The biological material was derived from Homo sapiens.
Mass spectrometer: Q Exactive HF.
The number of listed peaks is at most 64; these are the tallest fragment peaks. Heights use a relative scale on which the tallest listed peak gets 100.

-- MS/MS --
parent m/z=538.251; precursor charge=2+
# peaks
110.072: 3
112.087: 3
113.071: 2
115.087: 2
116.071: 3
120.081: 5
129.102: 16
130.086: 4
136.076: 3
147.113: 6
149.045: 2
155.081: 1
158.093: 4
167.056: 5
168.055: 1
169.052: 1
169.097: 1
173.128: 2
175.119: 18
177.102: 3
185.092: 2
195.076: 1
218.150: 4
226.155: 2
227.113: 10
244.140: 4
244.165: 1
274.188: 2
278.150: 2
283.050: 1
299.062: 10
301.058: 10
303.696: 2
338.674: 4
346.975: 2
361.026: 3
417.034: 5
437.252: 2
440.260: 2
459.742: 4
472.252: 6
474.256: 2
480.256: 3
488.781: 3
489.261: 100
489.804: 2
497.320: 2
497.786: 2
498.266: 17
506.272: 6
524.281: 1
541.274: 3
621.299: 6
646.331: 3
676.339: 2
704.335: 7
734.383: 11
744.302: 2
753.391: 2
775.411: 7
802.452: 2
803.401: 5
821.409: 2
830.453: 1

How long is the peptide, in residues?
8 residues.

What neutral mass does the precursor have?
1074.487 Da = 2 × (m/z − 1.00728).

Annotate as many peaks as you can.
112.09 = imm. R-NH3; 136.08 = imm. Y; 158.09 = y1-NH3; 175.12 = y1; 227.11 = b2-NH3; 244.14 = b2; 274.19 = y2; 437.25 = y3; 472.25 = b4; 489.26 = p-H3PO4^2; 506.27 = y4-H3PO4; 541.27 = b5-H3PO4; 621.30 = y5-H3PO4; 704.34 = b6-H3PO4; 734.38 = y6-H3PO4; 803.40 = b7-H3PO4

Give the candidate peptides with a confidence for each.
1) SRLDS[Phospho]YVR (confidence 0.99)

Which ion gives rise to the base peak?
At m/z 489.261 the ion is p-H3PO4^2, which denotes the whole peptide after loss of phosphoric acid.

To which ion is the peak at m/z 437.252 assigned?
mz=437.252; ion=y3; description=the last 3 residues (YVR), charge 1+

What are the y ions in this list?
y1, y2 and y3.